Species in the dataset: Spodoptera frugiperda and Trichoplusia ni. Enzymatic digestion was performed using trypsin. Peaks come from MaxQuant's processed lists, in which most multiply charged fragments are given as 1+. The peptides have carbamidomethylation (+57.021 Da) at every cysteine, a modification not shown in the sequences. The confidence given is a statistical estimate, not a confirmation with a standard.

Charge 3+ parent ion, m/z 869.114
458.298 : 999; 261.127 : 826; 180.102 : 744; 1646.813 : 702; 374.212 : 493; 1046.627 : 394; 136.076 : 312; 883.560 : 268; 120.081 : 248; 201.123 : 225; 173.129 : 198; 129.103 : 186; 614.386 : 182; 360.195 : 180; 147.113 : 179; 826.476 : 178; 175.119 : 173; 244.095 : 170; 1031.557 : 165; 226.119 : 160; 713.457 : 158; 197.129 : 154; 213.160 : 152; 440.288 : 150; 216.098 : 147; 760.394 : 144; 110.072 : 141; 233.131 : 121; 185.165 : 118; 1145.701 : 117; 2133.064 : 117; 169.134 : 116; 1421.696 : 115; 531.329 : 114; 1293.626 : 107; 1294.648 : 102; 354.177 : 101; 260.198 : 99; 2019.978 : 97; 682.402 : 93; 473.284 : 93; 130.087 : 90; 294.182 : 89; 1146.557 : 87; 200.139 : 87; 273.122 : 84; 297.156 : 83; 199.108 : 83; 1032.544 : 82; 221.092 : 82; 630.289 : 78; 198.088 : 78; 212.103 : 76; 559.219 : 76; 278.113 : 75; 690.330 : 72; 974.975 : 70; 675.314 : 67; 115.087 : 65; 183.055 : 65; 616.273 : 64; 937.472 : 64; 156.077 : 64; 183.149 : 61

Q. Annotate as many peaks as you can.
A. y1 at 147.113 | y4 at 531.329 | y6 at 760.394 | y9 at 1031.557 | y11 at 1293.626 | y12 at 1421.696 | y14 at 1646.813 | y17++ at 974.975 | y18 at 2019.978 | y19 at 2133.064 | b2 at 261.127 | b3 at 374.212 | b4 at 473.284 | y1-H2O at 129.103 | y1-NH3 at 130.087 | b2-CH4SO at 197.129 | a2 at 233.131 | internal ASN at 273.122 | internal PQQ at 354.177 | internal M[Oxidation]LV at 360.195 | internal PQQFD at 616.273 | imm F at 120.081

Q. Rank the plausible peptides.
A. IM[Oxidation]LVLASNTPQQFDSAINDRLDK - 99%